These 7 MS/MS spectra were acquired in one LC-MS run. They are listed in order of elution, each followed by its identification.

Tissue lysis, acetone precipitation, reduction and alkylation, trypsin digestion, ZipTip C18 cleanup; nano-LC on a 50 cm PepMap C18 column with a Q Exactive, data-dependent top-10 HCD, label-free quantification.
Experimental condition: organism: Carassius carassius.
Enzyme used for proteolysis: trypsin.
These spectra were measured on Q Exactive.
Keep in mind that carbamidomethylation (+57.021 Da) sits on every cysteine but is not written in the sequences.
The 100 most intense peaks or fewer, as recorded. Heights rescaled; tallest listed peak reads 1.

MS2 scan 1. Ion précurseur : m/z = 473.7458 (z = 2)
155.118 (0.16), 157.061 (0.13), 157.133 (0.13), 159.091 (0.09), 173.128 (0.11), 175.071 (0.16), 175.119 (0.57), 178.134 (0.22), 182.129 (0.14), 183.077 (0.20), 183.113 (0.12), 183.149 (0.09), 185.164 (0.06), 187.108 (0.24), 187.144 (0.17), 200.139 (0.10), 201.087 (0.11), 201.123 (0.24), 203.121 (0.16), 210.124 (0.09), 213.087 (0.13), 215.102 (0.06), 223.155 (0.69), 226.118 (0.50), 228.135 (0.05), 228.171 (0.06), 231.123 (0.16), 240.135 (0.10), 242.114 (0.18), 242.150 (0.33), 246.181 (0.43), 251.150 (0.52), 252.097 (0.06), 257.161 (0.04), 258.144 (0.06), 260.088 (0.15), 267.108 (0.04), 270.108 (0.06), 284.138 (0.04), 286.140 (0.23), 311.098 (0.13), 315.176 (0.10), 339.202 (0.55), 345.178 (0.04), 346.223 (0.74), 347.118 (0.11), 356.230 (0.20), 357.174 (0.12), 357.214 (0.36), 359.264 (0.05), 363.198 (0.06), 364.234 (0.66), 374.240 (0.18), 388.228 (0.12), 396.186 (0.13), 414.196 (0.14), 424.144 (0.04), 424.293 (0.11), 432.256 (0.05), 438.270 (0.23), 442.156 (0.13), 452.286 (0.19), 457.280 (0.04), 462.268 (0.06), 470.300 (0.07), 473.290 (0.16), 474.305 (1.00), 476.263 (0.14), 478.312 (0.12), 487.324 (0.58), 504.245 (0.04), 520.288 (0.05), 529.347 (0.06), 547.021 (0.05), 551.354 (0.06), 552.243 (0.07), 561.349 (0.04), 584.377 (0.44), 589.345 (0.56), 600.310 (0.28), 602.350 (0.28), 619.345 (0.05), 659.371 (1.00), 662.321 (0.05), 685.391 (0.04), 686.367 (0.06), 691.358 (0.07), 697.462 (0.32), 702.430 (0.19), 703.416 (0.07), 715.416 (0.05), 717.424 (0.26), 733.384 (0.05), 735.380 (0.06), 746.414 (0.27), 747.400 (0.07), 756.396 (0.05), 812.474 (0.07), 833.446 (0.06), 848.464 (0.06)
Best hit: (+42.01)-ASSGDIQVK
How sure: secure
Identified fragments:
659.371 y6
487.324 y4
246.181 y2
357.214 y3-NH3
602.350 y5
286.140 internal-GDI
183.077 b2-H2O
356.230 y3-H2O
374.240 y3
260.088 internal-SGD
414.196 internal-GDIQ
442.156 b5-H2O
357.174 internal-DIQ
347.118 internal-SSGD
201.087 b2
470.300 y4-NH3
270.108 b3-H2O
228.171 y2-H2O
Probable co-eluting peptide: HIIPQIVK, charge 2, m/z 474.31; its peaks: b2 251.150, y3 359.264, b3 364.234, y5 584.377, b5 589.345, y6 697.462, b6 702.430

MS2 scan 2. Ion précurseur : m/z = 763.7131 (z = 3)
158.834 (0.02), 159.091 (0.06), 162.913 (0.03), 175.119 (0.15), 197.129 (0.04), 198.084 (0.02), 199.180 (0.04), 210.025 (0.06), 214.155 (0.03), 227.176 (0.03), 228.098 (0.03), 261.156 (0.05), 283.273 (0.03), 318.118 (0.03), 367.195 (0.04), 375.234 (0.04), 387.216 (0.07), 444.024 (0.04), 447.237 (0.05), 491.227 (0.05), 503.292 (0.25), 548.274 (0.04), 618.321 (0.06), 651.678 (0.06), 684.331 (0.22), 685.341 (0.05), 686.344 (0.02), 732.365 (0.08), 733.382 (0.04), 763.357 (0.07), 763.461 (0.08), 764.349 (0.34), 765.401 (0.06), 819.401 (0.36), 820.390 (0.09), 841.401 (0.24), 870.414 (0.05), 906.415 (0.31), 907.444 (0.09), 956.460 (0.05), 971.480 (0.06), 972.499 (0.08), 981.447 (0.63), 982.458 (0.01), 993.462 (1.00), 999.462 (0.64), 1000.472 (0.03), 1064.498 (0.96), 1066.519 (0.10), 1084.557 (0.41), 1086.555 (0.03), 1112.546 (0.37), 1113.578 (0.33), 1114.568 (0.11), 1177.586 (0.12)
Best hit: MVRPNQDGTLIASSSNDQTVR
How sure: secure
Identified fragments:
993.462 y9
1064.498 y10
999.462 b9
981.447 b9-H2O
1084.557 a10
1112.546 b10
819.401 y7
906.415 y8
503.292 y4
841.401 b7
175.119 y1
1177.586 y11
732.365 y6
387.216 b3
618.321 y5
491.227 b9-H2O²⁺
375.234 y3
199.180 internal-LI-CO
548.274 b10-NH3²⁺
227.176 internal-LI
1000.472 b9+i
982.458 b9-H2O+i

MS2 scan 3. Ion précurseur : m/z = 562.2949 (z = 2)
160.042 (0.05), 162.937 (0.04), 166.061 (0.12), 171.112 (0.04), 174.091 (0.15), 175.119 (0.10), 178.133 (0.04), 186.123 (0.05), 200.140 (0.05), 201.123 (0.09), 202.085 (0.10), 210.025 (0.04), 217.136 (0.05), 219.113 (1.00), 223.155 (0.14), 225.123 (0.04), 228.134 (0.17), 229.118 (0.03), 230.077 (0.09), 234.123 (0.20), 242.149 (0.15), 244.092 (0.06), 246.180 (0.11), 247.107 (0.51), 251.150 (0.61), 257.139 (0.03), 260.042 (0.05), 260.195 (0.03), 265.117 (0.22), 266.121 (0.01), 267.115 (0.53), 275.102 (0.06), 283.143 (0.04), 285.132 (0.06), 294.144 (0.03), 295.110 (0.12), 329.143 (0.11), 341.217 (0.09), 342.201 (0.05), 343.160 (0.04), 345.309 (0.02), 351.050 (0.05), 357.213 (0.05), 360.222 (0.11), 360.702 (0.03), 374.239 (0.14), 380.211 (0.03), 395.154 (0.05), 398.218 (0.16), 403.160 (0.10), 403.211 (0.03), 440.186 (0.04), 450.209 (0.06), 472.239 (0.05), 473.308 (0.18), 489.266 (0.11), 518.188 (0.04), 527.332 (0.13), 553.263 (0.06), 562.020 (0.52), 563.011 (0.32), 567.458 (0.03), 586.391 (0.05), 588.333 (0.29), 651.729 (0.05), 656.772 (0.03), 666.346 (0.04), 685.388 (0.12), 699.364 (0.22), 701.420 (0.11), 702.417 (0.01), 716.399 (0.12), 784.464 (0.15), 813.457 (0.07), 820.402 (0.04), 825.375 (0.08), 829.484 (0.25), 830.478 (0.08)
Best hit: YMLQVDNLK
How sure: secure
Identified fragments:
267.115 a2
588.333 y5
829.484 y7
699.364 y6-NH3
374.239 y3
716.399 y6
295.110 b2
489.266 y4
329.143 internal-VDN
341.217 internal-LQV
472.239 y4-NH3
357.213 y3-NH3
343.160 internal-QVD
260.195 y2

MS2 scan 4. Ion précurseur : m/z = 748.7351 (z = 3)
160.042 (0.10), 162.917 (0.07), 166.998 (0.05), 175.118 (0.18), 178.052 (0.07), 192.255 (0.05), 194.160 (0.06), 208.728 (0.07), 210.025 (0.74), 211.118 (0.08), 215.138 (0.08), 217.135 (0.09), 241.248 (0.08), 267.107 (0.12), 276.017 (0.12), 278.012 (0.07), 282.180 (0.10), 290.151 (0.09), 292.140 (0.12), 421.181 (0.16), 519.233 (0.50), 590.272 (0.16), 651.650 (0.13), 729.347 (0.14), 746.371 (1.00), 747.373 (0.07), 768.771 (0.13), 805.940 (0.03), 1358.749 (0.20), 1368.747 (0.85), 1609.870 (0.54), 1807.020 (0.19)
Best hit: LTPGHELQPLALIDARPCSR
How sure: probable
Identified fragments:
746.371 y6
1368.747 y12
1609.870 y14
519.233 y4
175.118 y1
421.181 internal-PGHE
729.347 y6-NH3
292.140 internal-PGH
267.107 internal-HE
282.180 internal-PLA
215.138 b2
747.373 y6+i

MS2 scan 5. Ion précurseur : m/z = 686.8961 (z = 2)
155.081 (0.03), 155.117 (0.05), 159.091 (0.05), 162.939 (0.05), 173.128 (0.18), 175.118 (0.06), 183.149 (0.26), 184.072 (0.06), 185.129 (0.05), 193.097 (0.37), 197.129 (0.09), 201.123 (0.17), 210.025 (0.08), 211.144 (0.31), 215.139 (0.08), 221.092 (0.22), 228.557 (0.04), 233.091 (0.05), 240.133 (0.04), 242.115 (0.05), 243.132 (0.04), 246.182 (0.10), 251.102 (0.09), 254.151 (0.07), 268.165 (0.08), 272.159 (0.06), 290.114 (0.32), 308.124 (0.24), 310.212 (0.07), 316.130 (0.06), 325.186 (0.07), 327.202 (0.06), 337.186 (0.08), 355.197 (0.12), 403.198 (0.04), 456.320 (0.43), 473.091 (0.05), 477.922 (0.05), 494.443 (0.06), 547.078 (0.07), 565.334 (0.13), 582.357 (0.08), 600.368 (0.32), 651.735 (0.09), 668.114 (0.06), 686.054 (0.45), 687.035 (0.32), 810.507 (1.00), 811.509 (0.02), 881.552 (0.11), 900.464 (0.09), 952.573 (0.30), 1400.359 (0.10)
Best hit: GYSIAAPLGSPLVK
How sure: secure
Identified fragments:
810.507 y8
456.320 y4
193.097 a2
290.114 b3-H2O
600.368 y6
211.144 internal-PL
952.573 y10
183.149 internal-PL-CO
308.124 b3
221.092 b2
173.128 internal-SI-CO
201.123 internal-SI
565.334 internal-PLGSPL
355.197 internal-PLGS
881.552 y9
246.182 y2
251.102 internal-YS
268.165 internal-PLG
582.357 y6-H2O
254.151 internal-SIA-H2O
310.212 internal-PLV
272.159 internal-SIA
242.115 internal-GSP
233.091 internal-YS-H2O
185.129 internal-IA
403.198 b4-H2O
240.133 internal-AAP
811.509 y8+i

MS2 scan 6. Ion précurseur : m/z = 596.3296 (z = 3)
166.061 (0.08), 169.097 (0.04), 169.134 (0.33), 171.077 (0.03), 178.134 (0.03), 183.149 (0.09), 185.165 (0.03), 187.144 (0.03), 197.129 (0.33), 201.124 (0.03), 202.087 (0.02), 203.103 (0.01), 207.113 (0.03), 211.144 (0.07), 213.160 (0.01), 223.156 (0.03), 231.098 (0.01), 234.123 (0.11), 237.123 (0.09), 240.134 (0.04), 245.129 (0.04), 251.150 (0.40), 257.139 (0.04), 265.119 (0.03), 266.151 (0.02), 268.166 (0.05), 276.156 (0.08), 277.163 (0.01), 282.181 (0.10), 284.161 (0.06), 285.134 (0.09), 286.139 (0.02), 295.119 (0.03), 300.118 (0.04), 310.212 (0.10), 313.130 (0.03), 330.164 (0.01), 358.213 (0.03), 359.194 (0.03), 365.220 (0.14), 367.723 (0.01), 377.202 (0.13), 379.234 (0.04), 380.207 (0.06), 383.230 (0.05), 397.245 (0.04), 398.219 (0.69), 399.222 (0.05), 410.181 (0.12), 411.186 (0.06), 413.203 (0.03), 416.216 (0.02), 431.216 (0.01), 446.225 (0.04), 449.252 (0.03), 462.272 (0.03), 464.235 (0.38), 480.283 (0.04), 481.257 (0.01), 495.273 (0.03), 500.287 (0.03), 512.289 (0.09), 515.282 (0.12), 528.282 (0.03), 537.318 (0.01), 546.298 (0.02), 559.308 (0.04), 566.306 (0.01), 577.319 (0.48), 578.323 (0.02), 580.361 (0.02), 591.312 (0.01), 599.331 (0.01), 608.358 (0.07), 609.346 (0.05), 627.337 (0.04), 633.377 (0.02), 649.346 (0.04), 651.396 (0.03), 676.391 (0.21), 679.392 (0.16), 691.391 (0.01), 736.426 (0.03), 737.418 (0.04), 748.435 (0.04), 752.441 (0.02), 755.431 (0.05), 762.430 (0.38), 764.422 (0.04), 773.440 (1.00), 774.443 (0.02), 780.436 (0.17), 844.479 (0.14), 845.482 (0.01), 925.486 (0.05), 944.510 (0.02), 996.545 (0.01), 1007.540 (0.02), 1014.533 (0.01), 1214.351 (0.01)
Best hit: IHFPLATYAPVISTEK
How sure: secure
Identified fragments:
773.440 y7
398.219 b3
577.319 y5
251.150 b2
464.235 y4
762.430 b7-H2O
197.129 internal-PV
169.134 internal-PV-CO
676.391 y6
780.436 b7
679.392 b6
844.479 y8
377.202 y3
310.212 internal-PVI
282.181 internal-PLA
285.134 internal-HF
237.123 internal-TY-CO
183.149 internal-PL-CO
276.156 y2
211.144 internal-PL
608.358 b5
380.207 b3-H2O
399.222 b3+i
925.486 b8-H2O
383.230 internal-PLAT
268.166 internal-APV
755.431 y7-H2O
257.139 internal-HF-CO
627.337 internal-PVISTE
446.225 y4-H2O
169.097 internal-AP
397.245 internal-PVIS
245.129 internal-FP
559.308 y5-H2O
358.213 internal-FPL
201.124 internal-IS
651.396 a6
223.156 a2
359.194 y3-H2O
495.273 b4
185.165 internal-VI-CO
265.119 internal-TY
774.443 y7+i
1007.540 y9
578.323 y5+i
752.441 a7
286.139 internal-HF+i
580.361 a5
1014.533 b9
231.098 internal-TE
213.160 internal-VI
845.482 y8+i
431.216 internal-ISTE
203.103 internal-TE-CO

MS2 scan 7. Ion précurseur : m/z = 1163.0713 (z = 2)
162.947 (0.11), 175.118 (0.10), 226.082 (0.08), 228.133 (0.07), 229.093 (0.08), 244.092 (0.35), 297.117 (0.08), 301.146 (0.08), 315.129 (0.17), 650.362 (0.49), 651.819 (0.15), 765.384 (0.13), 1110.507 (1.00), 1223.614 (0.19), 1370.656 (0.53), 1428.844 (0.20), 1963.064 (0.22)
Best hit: SVNEALNNLFISEEDYQALR
How sure: probable
Identified fragments:
1110.507 y9
1370.656 y11
650.362 y5
244.092 internal-NE
315.129 internal-NEA
765.384 y6
175.118 y1
226.082 internal-NE-H2O
229.093 internal-NN
297.117 internal-NEA-H2O
301.146 b3
228.133 internal-LN